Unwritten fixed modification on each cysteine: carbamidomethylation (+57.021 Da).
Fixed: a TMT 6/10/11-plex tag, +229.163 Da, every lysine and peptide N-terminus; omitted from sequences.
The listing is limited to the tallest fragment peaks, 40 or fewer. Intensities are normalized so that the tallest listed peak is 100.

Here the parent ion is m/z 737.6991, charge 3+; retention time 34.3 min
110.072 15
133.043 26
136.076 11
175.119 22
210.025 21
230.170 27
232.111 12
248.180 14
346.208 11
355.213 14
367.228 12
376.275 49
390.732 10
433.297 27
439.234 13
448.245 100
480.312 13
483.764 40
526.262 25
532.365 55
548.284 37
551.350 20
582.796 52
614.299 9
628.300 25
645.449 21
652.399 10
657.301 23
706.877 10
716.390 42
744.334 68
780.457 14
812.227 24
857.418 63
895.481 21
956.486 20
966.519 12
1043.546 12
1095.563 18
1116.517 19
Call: HLATGADAECVLSMSYTR
Confidence: almost certain, 99%
Modified residues: only the fixed ones
Elemental formula: C90[13C]4H152N25[15N]O31S2
Calculated monoisotopic mass: 2210.0663 Da
Precursor mass error: +4.2 ppm
Matched intensity: 66%
From protein: Methyltransferase (DQK91_15045, A0A6P1ZED9)
Location: 189-206
Precursor neutral mass: 2210.075 Da
Order taken from the database: Y16-T17
Ion assignments:
175.119: y1
439.234: y3
526.262: y4
657.301: y5
744.334: y6
857.418: y7
956.486: y8
1116.517: y9
367.228: b1
480.312: b2
551.350: b3
652.399: b4
355.213: b5²⁺
780.457: b6
390.732: b6²⁺
895.481: b7
448.245: b7²⁺
966.519: b8
483.764: b8²⁺
1095.563: b9
548.284: b9²⁺
628.300: b10²⁺
346.208: b5-H2O²⁺
110.072: imm(H)
133.043: imm(C(cam))
136.076: imm(Y)
230.170: cleaved tag

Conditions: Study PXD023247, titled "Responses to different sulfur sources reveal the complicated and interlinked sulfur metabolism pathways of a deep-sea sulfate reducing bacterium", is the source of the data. The material is from Oceanidesulfovibrio marinus. The sample: run type: fraction series; strain: CS1; material: cells. The proteins were cleaved with trypsin. Spectra from Q Exactive Plus, fragmentation method HCD.